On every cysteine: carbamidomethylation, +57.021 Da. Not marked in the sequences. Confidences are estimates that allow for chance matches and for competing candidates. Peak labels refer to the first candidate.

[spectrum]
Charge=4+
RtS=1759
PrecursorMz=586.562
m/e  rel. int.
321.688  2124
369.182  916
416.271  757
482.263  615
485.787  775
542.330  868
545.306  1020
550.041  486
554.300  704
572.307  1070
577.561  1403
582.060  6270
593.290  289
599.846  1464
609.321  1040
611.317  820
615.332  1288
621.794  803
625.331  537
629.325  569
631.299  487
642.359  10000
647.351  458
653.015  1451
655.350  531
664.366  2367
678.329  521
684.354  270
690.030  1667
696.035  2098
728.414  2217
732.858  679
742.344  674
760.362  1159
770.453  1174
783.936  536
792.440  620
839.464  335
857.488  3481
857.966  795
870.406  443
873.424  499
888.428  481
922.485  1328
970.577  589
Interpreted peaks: y4 at 545.306, y5 at 642.359, y5++ at 321.688, y6 at 770.453, y7 at 857.488, y8 at 970.577, y8++ at 485.787, y9++ at 542.330, y10++ at 599.846, y11++ at 664.366, y12++ at 728.414, y13++ at 792.440, y14++ at 857.966, y14+++ at 572.307, y15++ at 922.485, y15+++ at 615.332, y16+++ at 653.015, y17+++ at 696.035, y18++++ at 554.300, b5 at 629.325, b6 at 760.362, b7 at 888.428, y5-NH3 at 625.331, y7-H2O at 839.464, y11-H2O++ at 655.350, y13-NH3++ at 783.936, b3-H2O at 369.182, b4-H2O at 482.263, b6-H2O at 742.344, b7-H2O at 870.406, b10-H2O++ at 621.794, b11-H2O++ at 678.329, precursor-H2O++++ at 582.060
Peptide: EKEIEMQKEDLLSKPEQIR, 99%
Elemental formula: C100H171N27O35S
Calculated monoisotopic mass: 2342.2152 Da
Bonds covered: 15 of 18
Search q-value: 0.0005
Measured neutral mass: 2342.219 Da

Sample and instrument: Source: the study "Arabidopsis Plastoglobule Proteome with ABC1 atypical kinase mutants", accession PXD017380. Organism(s): Arabidopsis thaliana. Conditions of this sample: strain: Col-0; time: 2.5 weeks growth; medium: soil, 16 hour photoperiod. For digestion, trypsin was used. Spectrometer: Q Exactive.